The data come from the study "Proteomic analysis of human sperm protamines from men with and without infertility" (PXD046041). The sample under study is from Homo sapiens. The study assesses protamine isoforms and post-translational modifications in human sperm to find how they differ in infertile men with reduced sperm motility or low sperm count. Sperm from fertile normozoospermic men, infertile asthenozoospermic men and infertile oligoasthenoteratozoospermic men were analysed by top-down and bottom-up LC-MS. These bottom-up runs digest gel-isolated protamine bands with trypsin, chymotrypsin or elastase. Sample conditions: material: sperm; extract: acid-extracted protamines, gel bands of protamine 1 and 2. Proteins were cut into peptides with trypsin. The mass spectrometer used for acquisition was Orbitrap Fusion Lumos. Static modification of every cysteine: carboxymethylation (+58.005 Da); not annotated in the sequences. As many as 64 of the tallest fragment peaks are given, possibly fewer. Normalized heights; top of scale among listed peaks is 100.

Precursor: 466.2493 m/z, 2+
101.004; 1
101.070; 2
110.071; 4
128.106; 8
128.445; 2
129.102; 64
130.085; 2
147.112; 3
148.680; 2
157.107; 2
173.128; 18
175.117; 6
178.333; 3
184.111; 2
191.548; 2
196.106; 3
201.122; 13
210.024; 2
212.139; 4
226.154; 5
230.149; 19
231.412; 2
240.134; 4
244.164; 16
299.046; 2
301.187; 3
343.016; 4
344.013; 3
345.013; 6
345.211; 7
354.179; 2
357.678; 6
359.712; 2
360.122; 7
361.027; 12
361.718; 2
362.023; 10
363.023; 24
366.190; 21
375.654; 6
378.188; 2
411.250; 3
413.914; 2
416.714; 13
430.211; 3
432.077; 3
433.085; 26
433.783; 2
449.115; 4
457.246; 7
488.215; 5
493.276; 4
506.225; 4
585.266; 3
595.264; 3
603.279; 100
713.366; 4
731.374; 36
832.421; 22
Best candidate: VTKPCTPK (firm)
PTMs: only the fixed ones
Backbone bonds with an ion: 7 of 7
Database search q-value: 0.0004
Protein match: Midkine (MDK, P21741)
Position in protein: 122-129
Ion assignments:
101.004; 1 [unassigned]
101.070; 2 [unassigned]
110.071; 4 [unassigned]
128.106; 8 [unassigned]
128.445; 2 [unassigned]
129.102; 64 [y1-H2O]
130.085; 2 [y1-NH3]
147.112; 3 [y1]
148.680; 2 [unassigned]
157.107; 2 [unassigned]
173.128; 18 [a2]
175.117; 6 [unassigned]
178.333; 3 [unassigned]
184.111; 2 [unassigned]
191.548; 2 [unassigned]
196.106; 3 [unassigned]
201.122; 13 [b2]
210.024; 2 [unassigned]
212.139; 4 [TK-H2O internal]
226.154; 5 [y2-H2O]
230.149; 19 [TK internal]
231.412; 2 [unassigned]
240.134; 4 [unassigned]
244.164; 16 [y2]
299.046; 2 [unassigned]
301.187; 3 [unassigned]
343.016; 4 [unassigned]
344.013; 3 [unassigned]
345.013; 6 [unassigned]
345.211; 7 [y3]
354.179; 2 [unassigned]
357.678; 6 [y6-NH3²⁺]
359.712; 2 [unassigned]
360.122; 7 [PCT internal]
361.027; 12 [unassigned]
361.718; 2 [unassigned]
362.023; 10 [unassigned]
363.023; 24 [unassigned]
366.190; 21 [y6²⁺]
375.654; 6 [unassigned]
378.188; 2 [unassigned]
411.250; 3 [unassigned]
413.914; 2 [unassigned]
416.714; 13 [y7²⁺]
430.211; 3 [unassigned]
432.077; 3 [unassigned]
433.085; 26 [unassigned]
433.783; 2 [unassigned]
449.115; 4 [unassigned]
457.246; 7 [precursor-H2O²⁺]
488.215; 5 [y4-H2O]
493.276; 4 [unassigned]
506.225; 4 [y4]
585.266; 3 [y5-H2O]
595.264; 3 [unassigned]
603.279; 100 [y5]
713.366; 4 [y6-H2O]
731.374; 36 [y6]
832.421; 22 [y7]